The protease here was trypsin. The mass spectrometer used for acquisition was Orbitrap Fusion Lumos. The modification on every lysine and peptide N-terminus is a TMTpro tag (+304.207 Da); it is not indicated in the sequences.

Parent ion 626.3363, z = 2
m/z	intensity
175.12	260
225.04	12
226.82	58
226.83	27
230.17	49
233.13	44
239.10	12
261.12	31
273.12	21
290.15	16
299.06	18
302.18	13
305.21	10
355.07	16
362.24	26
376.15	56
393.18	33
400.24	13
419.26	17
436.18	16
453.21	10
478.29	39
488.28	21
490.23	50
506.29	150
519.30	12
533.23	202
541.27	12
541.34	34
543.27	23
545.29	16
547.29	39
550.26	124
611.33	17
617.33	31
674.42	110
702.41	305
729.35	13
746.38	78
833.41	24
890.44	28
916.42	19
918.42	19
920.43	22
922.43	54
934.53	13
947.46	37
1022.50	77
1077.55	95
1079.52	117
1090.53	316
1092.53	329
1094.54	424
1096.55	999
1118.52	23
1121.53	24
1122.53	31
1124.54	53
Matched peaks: 175.12 y1 | 273.12 y2-NH3 | 290.15 y2 | 305.21 intact tag | 362.24 b1 | 376.15 int(PYD) | 419.26 b2 | 436.18 y3-NH3 | 453.21 y3 | 478.29 a3 | 488.28 b3-H2O | 506.29 b3 | 533.23 y4-NH3 | 550.26 y4 | 617.33 precursor-H2O 2+ | 674.42 a5 | 702.41 b5 | 729.35 y6-NH3 | 746.38 y6 | 833.41 y7 | 890.44 y8 | 1077.55 b8
Proposed sequence: GGSPVPYDR (99%)
Mods: only the fixed ones
Precursor error: +0.0 ppm
Neutral mass: 1250.658 Da
Stretches of unproven order: P4-V5